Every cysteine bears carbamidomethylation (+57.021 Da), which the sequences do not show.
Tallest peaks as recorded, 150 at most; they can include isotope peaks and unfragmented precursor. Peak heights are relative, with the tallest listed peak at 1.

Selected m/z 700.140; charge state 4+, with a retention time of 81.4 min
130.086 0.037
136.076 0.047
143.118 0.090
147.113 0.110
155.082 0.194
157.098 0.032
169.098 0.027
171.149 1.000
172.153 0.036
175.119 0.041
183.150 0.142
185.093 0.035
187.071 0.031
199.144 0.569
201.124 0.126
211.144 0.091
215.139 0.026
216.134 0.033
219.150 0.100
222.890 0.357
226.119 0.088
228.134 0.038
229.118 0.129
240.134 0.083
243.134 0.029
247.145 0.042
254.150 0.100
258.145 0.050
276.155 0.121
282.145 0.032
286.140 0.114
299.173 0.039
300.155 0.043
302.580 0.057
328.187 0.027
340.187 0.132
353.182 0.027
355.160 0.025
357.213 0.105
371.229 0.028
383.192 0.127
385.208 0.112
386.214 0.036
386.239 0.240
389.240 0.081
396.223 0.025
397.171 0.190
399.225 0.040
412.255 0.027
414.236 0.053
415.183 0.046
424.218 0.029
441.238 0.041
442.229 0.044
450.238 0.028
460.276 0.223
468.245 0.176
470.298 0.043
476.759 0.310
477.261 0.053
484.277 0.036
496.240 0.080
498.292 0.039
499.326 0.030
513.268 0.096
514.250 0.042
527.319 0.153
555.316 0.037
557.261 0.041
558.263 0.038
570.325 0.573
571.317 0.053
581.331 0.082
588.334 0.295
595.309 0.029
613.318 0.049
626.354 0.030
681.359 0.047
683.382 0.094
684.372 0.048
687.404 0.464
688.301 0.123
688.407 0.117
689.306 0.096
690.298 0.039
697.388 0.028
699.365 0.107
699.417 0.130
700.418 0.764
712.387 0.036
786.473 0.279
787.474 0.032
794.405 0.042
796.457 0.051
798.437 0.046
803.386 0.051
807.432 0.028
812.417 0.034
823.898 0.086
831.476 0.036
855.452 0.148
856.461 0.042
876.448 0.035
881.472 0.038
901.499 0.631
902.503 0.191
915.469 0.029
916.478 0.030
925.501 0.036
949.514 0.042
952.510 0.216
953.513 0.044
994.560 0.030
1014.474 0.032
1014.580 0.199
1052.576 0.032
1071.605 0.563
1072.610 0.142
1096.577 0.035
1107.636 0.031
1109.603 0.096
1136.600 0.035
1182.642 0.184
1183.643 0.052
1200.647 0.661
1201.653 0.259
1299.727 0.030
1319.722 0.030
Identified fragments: 147.113 is y1; 386.239 is y4; 570.325 is y6; 798.437 is y8; 855.452 is y9; 952.510 is y10; 476.759 is y10²⁺; 1136.600 is y12; 414.236 is b4; 527.319 is b5; 881.472 is b8; 441.238 is b8²⁺; 994.560 is b9; 1107.636 is b10; 831.476 is b15²⁺; 130.086 is y1-NH3; 201.124 is y2-NH3; 228.134 is y5-H2O²⁺; 681.359 is y7-H2O; 468.245 is y10-NH3²⁺; 396.223 is b4-H2O; 143.118 is a2; 499.326 is a5; 240.134 is internal PAA; 254.150 is internal PGV; 282.145 is internal PSP; 286.140 is internal GVE; 340.187 is internal PIE; 353.182 is internal PSPA; 355.160 is internal PQE; 357.213 is internal IKD; 383.192 is internal PGVE; 424.218 is internal PSPAA; 470.298 is internal IKDL; 484.277 is internal QELL; 581.331 is internal PQELL; 477.261 is y10²⁺ iso1; 856.461 is y9 iso1; 953.513 is y10 iso1
ID: GIKDLPQELLSKPIEPSPGVEPSPAAK
Conf.: high
Modified residues: none
Molecular formula: C126H209N31O40
Intensity explained: 25%
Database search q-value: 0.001
From protein: allene-oxide cyclase (KK1_040921, A0A151R5N4)

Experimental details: The sample comes from Cajanus cajan. Sample details: material: leaf. Digestion enzyme: trypsin. For these measurements the instrument was Q Exactive HF.